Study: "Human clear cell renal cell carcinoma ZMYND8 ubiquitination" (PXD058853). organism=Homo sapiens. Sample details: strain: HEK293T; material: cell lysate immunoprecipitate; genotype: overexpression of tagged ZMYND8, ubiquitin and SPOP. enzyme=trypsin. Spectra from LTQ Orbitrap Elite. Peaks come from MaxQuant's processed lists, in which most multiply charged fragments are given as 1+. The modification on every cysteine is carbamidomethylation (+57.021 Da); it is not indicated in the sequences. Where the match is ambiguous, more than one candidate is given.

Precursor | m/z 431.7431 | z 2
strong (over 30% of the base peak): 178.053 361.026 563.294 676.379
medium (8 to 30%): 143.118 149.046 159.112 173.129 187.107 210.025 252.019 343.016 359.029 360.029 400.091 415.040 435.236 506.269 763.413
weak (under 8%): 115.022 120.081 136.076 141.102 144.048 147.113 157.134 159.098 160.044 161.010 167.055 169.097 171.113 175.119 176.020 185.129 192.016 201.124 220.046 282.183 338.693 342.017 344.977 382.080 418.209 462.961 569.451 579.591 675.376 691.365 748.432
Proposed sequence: VSLGAPYR
ID confidence: almost certain, 99%
Elemental formula: C39H63N11O11 | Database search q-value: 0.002 | Organism: Homo sapiens | Observed mass: 861.472 Da | Order taken from the database: P6-Y7
Assignments: 136.076: immonium Y, 159.112: a2, 169.097: b2-H2O, 175.119: y1, 187.107: b2, 282.183: b3-H2O, 338.693: y6^2+, 418.209: y3-NH3, 435.236: y3, 506.269: y4, 563.294: y5, 676.379: y6, 763.413: y7